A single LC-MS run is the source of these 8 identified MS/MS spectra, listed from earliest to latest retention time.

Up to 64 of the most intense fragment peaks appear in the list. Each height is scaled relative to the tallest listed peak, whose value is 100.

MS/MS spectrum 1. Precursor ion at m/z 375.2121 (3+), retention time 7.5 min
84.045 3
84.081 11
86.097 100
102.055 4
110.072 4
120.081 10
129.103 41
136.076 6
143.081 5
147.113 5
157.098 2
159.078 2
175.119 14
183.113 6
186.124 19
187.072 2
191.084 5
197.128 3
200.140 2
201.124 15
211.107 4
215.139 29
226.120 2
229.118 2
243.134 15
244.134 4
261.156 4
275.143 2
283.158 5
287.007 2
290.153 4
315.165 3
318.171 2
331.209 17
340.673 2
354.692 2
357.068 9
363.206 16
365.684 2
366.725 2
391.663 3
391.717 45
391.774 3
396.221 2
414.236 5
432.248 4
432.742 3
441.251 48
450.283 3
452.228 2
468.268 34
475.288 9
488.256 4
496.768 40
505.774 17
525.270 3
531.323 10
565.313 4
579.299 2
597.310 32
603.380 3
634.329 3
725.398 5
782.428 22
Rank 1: IEVGKEHGVR
Probability: 0.99
Lower-ranked matches: none found
Precursor mass error: -0.1 ppm | Bonds covered: 8 of 9 | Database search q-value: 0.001
Annotated peaks: 84.045 imm E-H2O, 84.081 imm K-NH3, 86.097 imm L/I, 102.055 imm E, 110.072 imm H, 129.103 internal VG-CO, 157.098 internal VG, 175.119 y1, 186.124 internal GK, 201.124 internal EV-CO, 211.107 internal EV-H2O, 215.139 a2, 229.118 internal EV, 243.134 b2, 290.153 y5-H2O++, 315.165 internal GKE, 331.209 y3, 354.692 y6-NH3++, 363.206 y6++, 391.717 y7++, 414.236 internal EVGK, 432.248 y8-H2O++, 432.742 y8-NH3++, 441.251 y8++, 452.228 internal GKEH, 468.268 y4, 496.768 y9-H2O++, 505.774 y9++, 579.299 y5-H2O, 597.310 y5, 782.428 y7

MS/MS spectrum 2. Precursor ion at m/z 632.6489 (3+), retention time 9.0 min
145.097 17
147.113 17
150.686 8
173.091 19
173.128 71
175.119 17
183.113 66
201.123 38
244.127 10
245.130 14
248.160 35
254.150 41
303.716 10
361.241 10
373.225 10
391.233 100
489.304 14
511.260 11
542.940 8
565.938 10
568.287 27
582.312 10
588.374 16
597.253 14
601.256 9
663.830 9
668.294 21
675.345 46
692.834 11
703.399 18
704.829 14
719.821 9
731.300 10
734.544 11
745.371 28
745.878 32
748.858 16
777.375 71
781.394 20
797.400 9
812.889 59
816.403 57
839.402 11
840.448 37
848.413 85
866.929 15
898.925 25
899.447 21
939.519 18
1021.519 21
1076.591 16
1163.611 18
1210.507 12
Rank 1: VTAAGM[Oxidation]GESHVHDVQITK
Probability: 0.99
Lower-ranked matches: none found
Precursor mass error: +2.2 ppm | Bonds covered: 16 of 17 | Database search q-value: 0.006
Annotated peaks: 145.097 internal TA-CO, 147.113 y1, 173.091 internal TA, 173.128 a2, 183.113 b2-H2O, 201.123 b2, 244.127 internal TAA, 248.160 y2, 254.150 b3-H2O, 361.241 y3, 489.304 y4, 565.938 y16+++, 582.312 y10++, 588.374 y5, 675.345 y12++, 703.399 y6, 745.371 y14-CH4SO++, 745.878 y14-CH4SO++ M+1, 748.858 y13++, 777.375 y14++, 812.889 y15++, 839.402 y16-H2O++, 840.448 y7, 848.413 y16++, 866.929 y17-CH4SO++, 898.925 y17++, 939.519 y8, 1076.591 y9, 1163.611 y10

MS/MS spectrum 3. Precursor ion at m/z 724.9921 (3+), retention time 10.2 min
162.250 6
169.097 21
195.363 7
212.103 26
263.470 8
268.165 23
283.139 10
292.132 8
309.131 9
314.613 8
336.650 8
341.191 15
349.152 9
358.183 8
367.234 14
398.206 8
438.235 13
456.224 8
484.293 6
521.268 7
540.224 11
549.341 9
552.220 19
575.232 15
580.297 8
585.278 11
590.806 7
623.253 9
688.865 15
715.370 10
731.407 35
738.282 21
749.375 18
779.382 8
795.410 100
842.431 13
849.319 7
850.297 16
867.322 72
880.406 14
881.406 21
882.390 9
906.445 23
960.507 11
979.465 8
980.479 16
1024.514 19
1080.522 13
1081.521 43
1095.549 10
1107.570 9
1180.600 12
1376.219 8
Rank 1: NGHNEADEPNATQPLM[Oxidation]YQK
Probability: 0.99
Lower-ranked matches: none found
Precursor mass error: +0.1 ppm | Bonds covered: 9 of 18 | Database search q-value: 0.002
Annotated peaks: 212.103 internal PN, 283.139 internal PNA, 292.132 internal YQ, 309.131 b3, 358.183 internal PLM[Oxidation], 398.206 y6++, 438.235 y3, 552.220 b5, 575.232 b11++, 623.253 b6, 731.407 y6-CH4SO, 738.282 b7, 795.410 y6, 849.319 b8-H2O, 850.297 b8-NH3, 867.322 b8, 906.445 y7-NH3, 1024.514 y8, 1095.549 y9

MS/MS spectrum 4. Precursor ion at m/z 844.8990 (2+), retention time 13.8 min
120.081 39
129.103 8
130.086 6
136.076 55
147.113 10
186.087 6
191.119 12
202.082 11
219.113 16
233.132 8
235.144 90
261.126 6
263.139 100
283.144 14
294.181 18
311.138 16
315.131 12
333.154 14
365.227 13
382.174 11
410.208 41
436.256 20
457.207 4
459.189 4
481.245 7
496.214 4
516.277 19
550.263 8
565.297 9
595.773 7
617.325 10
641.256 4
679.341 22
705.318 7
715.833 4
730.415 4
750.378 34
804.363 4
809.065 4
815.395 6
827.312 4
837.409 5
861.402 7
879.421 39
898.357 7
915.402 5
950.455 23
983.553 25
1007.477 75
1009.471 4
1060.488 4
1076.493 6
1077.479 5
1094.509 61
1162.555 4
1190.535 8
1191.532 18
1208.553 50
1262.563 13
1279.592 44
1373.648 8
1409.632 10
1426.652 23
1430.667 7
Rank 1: VYFANSGAEANEAAFK
Probability: 0.99
Lower-ranked matches: none found
Precursor mass error: -0.4 ppm | Bonds covered: 13 of 15 | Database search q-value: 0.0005
Annotated peaks: 120.081 imm F, 129.103 y1-H2O, 130.086 y1-NH3, 136.076 imm Y, 147.113 y1, 186.087 internal AN, 191.119 internal FA-CO, 202.082 internal NS, 219.113 internal FA, 235.144 a2, 263.139 b2, 283.144 internal YF-CO, 294.181 y2, 311.138 internal YF, 315.131 internal EAN, 333.154 internal FAN, 382.174 internal YFA, 410.208 b3, 436.256 y4, 481.245 b4, 565.297 y5, 595.773 y12-H2O++, 679.341 y6, 705.318 y14-NH3++, 750.378 y7, 861.402 y8-H2O, 879.421 y8, 950.455 y9, 1007.477 y10, 1076.493 y11-H2O, 1077.479 y11-NH3, 1094.509 y11, 1190.535 y12-H2O, 1191.532 y12-NH3, 1208.553 y12, 1262.563 y13-NH3, 1279.592 y13, 1409.632 y14-NH3, 1426.652 y14

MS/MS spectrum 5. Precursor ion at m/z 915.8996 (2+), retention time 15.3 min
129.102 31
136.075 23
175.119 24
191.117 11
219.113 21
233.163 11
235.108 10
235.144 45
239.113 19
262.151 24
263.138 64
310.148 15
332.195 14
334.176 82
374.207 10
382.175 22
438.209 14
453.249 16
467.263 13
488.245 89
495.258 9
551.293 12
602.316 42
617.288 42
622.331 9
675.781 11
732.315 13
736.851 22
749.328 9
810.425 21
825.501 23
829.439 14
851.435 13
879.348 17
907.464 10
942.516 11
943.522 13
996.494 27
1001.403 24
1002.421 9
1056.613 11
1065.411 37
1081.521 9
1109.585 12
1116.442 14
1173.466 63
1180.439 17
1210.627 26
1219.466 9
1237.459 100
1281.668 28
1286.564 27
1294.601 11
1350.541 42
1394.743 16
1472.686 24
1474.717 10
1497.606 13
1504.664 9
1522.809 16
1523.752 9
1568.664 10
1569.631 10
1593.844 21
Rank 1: VYAFLGDGEM[Oxidation]DEPESR
Probability: 0.99
Lower-ranked matches: none found
Precursor mass error: +3.7 ppm | Bonds covered: 12 of 15 | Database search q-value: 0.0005
Annotated peaks: 136.075 imm Y, 175.119 y1, 191.117 internal AF-CO, 219.113 internal AF, 235.108 internal YA, 235.144 a2, 262.151 y2, 263.138 b2, 332.195 internal AFL, 334.176 b3, 382.175 internal YAF, 488.245 y4, 495.258 internal YAFL, 617.288 y5, 675.781 y12++, 732.315 y6, 879.348 y7, 1065.411 y9, 1116.442 y10-CH4SO, 1173.466 y11-CH4SO, 1180.439 y10, 1237.459 y11, 1350.541 y12, 1497.606 y13, 1568.664 y14, 1569.631 b14

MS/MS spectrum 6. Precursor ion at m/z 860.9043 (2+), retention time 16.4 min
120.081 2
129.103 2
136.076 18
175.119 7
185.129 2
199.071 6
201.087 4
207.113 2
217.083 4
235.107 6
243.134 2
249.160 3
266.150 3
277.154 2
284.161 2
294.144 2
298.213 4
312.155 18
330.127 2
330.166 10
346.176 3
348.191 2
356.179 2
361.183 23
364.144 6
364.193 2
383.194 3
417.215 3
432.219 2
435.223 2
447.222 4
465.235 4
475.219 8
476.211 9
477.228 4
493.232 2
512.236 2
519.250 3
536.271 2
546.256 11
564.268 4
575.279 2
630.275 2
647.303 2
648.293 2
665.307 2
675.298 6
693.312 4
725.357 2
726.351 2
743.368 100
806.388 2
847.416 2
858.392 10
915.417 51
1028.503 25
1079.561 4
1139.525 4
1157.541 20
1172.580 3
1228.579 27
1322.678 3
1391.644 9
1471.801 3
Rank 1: ESLYAELGDPAVDGER
Probability: 0.99
Lower-ranked matches: none found
Precursor mass error: -0.6 ppm | Bonds covered: 12 of 15 | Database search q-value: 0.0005
Annotated peaks: 136.076 imm Y, 175.119 y1, 199.071 b2-H2O, 201.087 internal AE, 207.113 internal YA-CO, 217.083 b2, 235.107 internal YA, 243.134 internal EL, 249.160 internal LY-CO, 277.154 internal LY, 312.155 b3-H2O, 330.166 b3, 348.191 internal LYA, 361.183 y3, 383.194 internal LGDP, 435.223 internal SLYA, 465.235 a4, 475.219 b4-H2O, 476.211 y4, 493.232 b4, 536.271 a5, 546.256 b5-H2O, 564.268 b5, 575.279 y5, 675.298 b6-H2O, 693.312 b6, 725.357 y7-H2O, 743.368 y7, 806.388 b7, 858.392 y8, 915.417 y9, 1028.503 y10, 1139.525 y11-H2O, 1157.541 y11, 1228.579 y12, 1391.644 y13

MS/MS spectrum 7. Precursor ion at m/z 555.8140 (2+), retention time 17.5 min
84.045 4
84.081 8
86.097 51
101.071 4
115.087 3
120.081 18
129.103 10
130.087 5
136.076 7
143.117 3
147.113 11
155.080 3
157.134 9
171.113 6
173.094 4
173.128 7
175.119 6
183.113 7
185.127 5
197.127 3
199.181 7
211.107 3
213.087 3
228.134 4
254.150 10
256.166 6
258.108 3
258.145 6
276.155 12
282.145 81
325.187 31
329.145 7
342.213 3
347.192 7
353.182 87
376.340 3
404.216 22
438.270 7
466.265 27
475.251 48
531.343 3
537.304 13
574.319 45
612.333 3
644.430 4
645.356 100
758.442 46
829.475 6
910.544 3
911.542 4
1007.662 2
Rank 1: [Gln->pyro-Glu]-QVAALAVAGAEK
Probability: 0.99
Lower-ranked matches: none found
Precursor mass error: +4.8 ppm | Bonds covered: 10 of 11 | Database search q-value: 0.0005
Annotated peaks: 84.045 a1, 84.081 imm K-NH3, 86.097 imm L/I, 101.071 imm Q, 129.103 y1-H2O, 130.087 y1-NH3, 143.117 internal VA-CO, 147.113 y1, 157.134 internal AL-CO, 171.113 internal VA, 183.113 a2, 185.127 internal AL, 211.107 b2, 228.134 internal VAG, 254.150 a3, 256.166 internal AAL, 258.108 internal GAE, 258.145 y2-H2O, 276.155 y2, 282.145 b3, 325.187 a4, 329.145 internal AGAE, 347.192 y3, 353.182 b4, 404.216 y4, 438.270 a5, 466.265 b5, 475.251 y5, 537.304 b6, 574.319 y6, 645.356 y7, 758.442 y8, 829.475 y9

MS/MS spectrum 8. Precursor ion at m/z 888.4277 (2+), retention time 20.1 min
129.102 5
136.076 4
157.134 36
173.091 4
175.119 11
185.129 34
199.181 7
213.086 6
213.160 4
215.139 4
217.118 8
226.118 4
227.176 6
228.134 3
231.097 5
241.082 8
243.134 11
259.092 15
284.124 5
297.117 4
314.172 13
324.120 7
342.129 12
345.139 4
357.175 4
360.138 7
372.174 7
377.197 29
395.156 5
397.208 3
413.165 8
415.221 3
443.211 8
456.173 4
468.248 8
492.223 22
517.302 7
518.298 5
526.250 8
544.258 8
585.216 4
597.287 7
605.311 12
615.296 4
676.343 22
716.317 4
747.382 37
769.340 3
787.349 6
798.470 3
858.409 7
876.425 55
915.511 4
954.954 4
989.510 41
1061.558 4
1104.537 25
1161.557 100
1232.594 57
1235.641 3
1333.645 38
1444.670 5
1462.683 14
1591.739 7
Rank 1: ALEETAGDIEAAIDAMR
Probability: 0.99
Lower-ranked matches: none found
Precursor mass error: +0.1 ppm | Bonds covered: 14 of 16 | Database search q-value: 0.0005
Annotated peaks: 157.134 a2, 173.091 internal TA, 175.119 y1, 185.129 b2, 213.086 internal ET-H2O, 215.139 internal LE-CO, 231.097 internal ET, 241.082 internal EE-H2O, 243.134 internal LE, 259.092 internal EE, 314.172 b3, 342.129 internal EET-H2O, 345.139 internal TAGD, 357.175 internal AGDI, 360.138 internal EET, 372.174 internal LEE, 377.197 y3, 415.221 a4, 443.211 b4, 492.223 y4, 526.250 b5-H2O, 544.258 b5, 597.287 b6-H2O, 605.311 y5, 615.296 b6, 676.343 y6, 747.382 y7, 769.340 b8-H2O, 787.349 b8, 858.409 y8-H2O, 876.425 y8, 989.510 y9, 1104.537 y10, 1161.557 y11, 1232.594 y12, 1333.645 y13, 1444.670 y14-H2O, 1462.683 y14, 1591.739 y15

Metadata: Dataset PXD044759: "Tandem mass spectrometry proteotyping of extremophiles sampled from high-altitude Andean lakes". Sample details: organism: unclassified Chromatiaceae bacterium; strain: isolate SS13; material: cells. Protein digestion was performed with trypsin. These spectra were measured on Q Exactive HF.